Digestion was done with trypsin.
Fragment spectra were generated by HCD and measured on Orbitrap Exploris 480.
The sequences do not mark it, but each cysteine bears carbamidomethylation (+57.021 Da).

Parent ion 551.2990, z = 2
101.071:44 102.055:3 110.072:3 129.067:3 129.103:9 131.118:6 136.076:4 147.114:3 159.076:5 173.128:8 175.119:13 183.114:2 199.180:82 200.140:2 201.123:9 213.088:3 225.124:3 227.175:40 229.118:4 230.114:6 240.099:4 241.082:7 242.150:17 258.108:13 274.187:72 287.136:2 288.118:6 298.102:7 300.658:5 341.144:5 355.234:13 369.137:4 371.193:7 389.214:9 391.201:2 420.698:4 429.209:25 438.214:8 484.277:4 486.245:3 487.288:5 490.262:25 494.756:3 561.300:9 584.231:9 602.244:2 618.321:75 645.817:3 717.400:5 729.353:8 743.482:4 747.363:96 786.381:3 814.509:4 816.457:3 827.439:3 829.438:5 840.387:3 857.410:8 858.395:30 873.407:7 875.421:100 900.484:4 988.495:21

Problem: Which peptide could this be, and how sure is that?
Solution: ILQEGATDVR (firm, 99%)

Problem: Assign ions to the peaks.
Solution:
| m/z | ion |
|---|---|
| 101.071 | imm(Q) |
| 102.055 | imm(E) |
| 129.067 | int GA |
| 175.119 | y1 |
| 199.180 | a2 |
| 227.175 | b2 |
| 230.114 | int GAT |
| 240.099 | int QE-H2O |
| 242.150 | int LQ |
| 258.108 | int QE |
| 274.187 | y2 |
| 288.118 | int ATD |
| 300.658 | y6-H2O²⁺ |
| 355.234 | b3 |
| 371.193 | int LQE |
| 389.214 | y3 |
| 429.209 | y8-H2O²⁺ |
| 438.214 | y8²⁺ |
| 484.277 | b4 |
| 486.245 | y9-NH3²⁺ |
| 490.262 | y4 |
| 494.756 | y9²⁺ |
| 561.300 | y5 |
| 618.321 | y6 |
| 729.353 | y7-H2O |
| 747.363 | y7 |
| 857.410 | y8-H2O |
| 858.395 | y8-NH3 |
| 875.421 | y8 |

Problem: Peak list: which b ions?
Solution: b2, b3 and b4.